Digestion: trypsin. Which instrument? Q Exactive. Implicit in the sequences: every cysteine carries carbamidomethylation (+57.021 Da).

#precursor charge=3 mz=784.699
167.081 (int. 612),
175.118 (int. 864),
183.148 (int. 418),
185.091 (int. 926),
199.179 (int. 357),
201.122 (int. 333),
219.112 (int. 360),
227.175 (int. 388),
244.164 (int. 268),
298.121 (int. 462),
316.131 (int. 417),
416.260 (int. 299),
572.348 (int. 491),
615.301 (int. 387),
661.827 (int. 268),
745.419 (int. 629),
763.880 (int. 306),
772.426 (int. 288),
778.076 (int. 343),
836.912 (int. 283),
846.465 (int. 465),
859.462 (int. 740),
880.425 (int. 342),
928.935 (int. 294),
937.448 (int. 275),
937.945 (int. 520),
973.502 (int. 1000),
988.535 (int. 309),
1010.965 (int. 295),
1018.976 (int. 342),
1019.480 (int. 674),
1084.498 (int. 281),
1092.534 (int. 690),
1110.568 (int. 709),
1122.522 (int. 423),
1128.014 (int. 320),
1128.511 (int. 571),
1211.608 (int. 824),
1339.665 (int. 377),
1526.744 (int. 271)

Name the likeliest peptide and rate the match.
PSMYNSFWQTHNSAEGVLQR
Certainty: 99%

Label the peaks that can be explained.
y1+ = 175.118, y3+ = 416.260, y5+ = 572.348, y7+ = 772.426, y8+ = 859.462, y9+ = 973.502, y10+ = 1110.568, y11+ = 1211.608, y12+ = 1339.665, y14++ = 836.912, y15++ = 880.425, y16++ = 937.448, y17++ = 1018.976, y18++ = 1084.498, y19++ = 1128.014, b2+ = 185.091, b3+ = 316.131, y12-NH3++ = 661.827, y16-NH3++ = 928.935, b2-H2O+ = 167.081, b3-H2O+ = 298.121, y16++ M+1 = 937.945, y17++ M+1 = 1019.480, y19++ M+1 = 1128.511

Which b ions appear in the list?
b2 and b3.

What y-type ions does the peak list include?
y1, y3, y5, y7, y8, y9, y10, y11, y12, y14, y15, y16, y17, y18 and y19.

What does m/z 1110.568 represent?
The peak at m/z 1110.568 comes from y10+, that is, the last 10 residues (HNSAEGVLQR), charge 1+.